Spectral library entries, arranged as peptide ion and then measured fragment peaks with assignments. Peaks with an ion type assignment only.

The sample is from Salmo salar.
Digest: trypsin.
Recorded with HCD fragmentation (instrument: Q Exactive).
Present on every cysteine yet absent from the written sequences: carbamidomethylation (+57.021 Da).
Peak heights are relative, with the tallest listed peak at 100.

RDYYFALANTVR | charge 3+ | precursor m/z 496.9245
120.081 | 100 (immonium F); 136.076 | 36 (immonium Y); 157.134 | 11 (int. AL-CO); 175.119 | 31 (y1); 185.128 | 9 (int. AL); 272.135 | 6 (b2); 375.234 | 10 (y3); 435.198 | 11 (b3); 472.251 | 10 (y4-NH3); 489.279 | 35 (y4)
543.286 | 7 (y5-NH3); 560.315 | 73 (y5); 598.261 | 51 (b4); 673.398 | 30 (y6); 717.330 | 16 (a5); 744.434 | 16 (y7); 745.329 | 39 (b5); 788.368 | 26 (a6); 816.367 | 52 (b6)
How sure: 0.99

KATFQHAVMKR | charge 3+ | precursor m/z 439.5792
101.071 | 9 (immonium Q); 110.071 | 100 (immonium H); 120.081 | 39 (immonium F); 173.091 | 7 (int. AT); 175.118 | 53 (y1); 183.112 | 10 (b2-NH3); 200.139 | 6 (b2); 209.102 | 10 (int. HA); 221.128 | 16 (int. TF-CO); 249.122 | 7 (int. TF)
276.134 | 8 (int. FQ); 284.160 | 6 (b3-NH3); 286.187 | 7 (y2-NH3); 302.150 | 9 (int. AVM); 302.682 | 6 (y5^2); 303.214 | 11 (y2); 348.675 | 9 (b6-NH3^2); 357.190 | 11 (b6^2); 371.212 | 26 (y6^2); 426.729 | 13 (y7-NH3^2)
433.905 | 13 (p-NH3^3); 434.251 | 20 (y3); 508.774 | 8 (y8^2); 533.322 | 48 (y4); 559.296 | 29 (y9^2); 576.321 | 6 (b5); 585.812 | 11 (y10-H2O^2); 587.327 | 9 (y5-NH3); 594.818 | 42 (y10^2); 604.359 | 60 (y5)
741.413 | 41 (y6); 869.471 | 9 (y7)
How sure: 0.99